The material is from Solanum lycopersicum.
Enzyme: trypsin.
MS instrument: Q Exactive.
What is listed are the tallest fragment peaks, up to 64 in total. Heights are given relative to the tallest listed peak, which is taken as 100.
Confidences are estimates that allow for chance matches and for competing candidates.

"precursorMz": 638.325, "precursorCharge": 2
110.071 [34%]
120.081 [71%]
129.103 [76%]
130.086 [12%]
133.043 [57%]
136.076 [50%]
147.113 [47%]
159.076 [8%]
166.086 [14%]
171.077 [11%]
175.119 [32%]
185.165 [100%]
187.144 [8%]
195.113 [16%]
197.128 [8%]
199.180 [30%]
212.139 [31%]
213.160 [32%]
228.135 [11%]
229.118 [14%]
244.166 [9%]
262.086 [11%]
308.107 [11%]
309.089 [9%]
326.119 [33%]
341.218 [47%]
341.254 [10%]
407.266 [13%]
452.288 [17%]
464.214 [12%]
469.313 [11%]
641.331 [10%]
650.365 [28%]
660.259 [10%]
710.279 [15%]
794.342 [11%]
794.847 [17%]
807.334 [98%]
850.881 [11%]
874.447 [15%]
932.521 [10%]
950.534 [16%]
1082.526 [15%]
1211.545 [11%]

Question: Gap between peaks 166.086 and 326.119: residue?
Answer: The distance between the peaks is 160.033, which fits the residue mass of cysteine (C) with carbamidomethylation, 160.031.

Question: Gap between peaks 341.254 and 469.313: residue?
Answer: It works out to 128.059, which fits glutamine (Q) (residue mass 128.059).

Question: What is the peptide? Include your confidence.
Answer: KLVQPPEGTC[+57.0215]F
Reliability: very strong, 99%
Other contenders: none

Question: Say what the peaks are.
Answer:
120.081 F immonium
133.043 C(cam) immonium
166.086 y1
308.107 y2-H2O
326.119 y2
341.218 internal LVQ
341.254 b3
452.288 b4-NH3
469.313 b4
710.279 y6
807.334 y7
932.521 b9-H2O
950.534 b9

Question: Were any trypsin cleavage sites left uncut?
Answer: 1, located after K1.

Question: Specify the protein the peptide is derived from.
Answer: Ubiquitin-conjugating enzyme E2 variant 1C (Uev1C, A0A3Q7E8N9), residues 136 to 146.

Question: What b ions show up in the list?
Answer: b3, b4 and b9.

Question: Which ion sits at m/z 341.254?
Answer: The annotation at m/z 341.254 is b3, which stands for the first 3 residues (KLV), charge 1+.